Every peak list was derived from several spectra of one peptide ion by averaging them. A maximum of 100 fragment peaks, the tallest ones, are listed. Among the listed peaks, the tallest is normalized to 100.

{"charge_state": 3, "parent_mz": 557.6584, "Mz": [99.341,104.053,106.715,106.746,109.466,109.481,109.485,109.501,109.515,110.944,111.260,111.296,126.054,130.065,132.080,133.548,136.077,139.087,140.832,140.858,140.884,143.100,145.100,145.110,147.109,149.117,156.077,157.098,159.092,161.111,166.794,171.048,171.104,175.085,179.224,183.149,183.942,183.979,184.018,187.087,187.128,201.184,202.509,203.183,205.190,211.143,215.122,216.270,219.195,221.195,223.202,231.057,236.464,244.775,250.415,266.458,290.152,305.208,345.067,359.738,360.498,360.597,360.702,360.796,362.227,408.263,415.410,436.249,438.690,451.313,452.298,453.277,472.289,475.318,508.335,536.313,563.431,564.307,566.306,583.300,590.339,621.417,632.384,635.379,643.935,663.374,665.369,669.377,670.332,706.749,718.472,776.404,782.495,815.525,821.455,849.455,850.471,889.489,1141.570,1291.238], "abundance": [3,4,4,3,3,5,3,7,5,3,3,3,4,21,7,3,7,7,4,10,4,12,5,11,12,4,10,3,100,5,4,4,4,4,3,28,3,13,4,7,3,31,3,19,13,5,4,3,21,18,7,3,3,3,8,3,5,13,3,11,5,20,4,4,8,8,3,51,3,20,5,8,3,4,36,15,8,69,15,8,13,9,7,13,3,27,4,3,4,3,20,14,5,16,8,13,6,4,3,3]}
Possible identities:
1) (itraq8)-GLDEGILSMK(itraq8) (confidence 90%)
Molecular formula: C59[13C]14H127N17[15N]2O22S
Theoretical neutral mass: 1669.9534 Da
Bonds covered: 7 of 9
Protein: Peptidyl-prolyl cis-trans isomerase FKBP16-3, chloroplastic (FKBP16-3, O22870)
Organism: Arabidopsis thaliana
Residues the ladder does not order: E4-G5, S8-M9
Peak identities: 451.313 -> y(1); 669.377 -> y(3); 782.495 -> y(4); 362.227 -> b(1); 475.318 -> b(2); 590.339 -> b(3); 776.404 -> b(5); 889.489 -> b(6); 104.053 -> imm M; 305.208 -> cleaved tag

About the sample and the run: This sample is of Arabidopsis thaliana origin. Fragmentation used: HCD.